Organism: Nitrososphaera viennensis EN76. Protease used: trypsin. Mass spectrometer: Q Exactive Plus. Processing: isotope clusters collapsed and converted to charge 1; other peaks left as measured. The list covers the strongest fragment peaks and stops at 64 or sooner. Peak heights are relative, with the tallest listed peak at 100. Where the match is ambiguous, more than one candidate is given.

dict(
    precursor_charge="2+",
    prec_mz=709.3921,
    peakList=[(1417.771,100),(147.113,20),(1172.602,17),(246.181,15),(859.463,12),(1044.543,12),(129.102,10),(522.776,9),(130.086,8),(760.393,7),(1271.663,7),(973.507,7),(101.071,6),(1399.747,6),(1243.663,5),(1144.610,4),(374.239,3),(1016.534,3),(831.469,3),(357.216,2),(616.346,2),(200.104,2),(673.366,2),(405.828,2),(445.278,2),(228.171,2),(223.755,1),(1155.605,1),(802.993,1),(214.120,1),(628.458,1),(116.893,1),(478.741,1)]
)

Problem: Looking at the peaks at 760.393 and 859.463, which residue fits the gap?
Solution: A gap of 99.070 fits valine (V), residue mass 99.068.

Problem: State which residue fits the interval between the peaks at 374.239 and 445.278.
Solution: Taking the difference yields 71.039, in agreement with alanine (A), residue mass 71.037.

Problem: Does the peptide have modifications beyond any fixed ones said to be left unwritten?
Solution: No.

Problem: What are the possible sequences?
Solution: RGTTSLGSVNAQVK
P(correct): 0.99

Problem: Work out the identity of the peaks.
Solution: immonium Q (101.07); y1-18 (129.10); y1-17 (130.09); y1 (147.11); internal-AQ (200.10); internal-VN (214.12); y2-18 (228.17); y2 (246.18); y3-17 (357.22); y3 (374.24); y4 (445.28); b10-17^2 (478.74); b11^2 (522.78); b6 (616.35); b7 (673.37); b8 (760.39); a9 (831.47); b9 (859.46); b10 (973.51); b11 (1044.54); a12 (1144.61); b12 (1172.60); y13-18 (1243.66); b13 (1271.66); parent (1417.77)

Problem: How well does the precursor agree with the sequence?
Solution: Taking 709.3915 as the calculated m/z, the error equals +0.8 ppm.

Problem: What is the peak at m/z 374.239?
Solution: m/z 374.239 is labelled y3, which refers to the last 3 residues (QVK), charge 1+.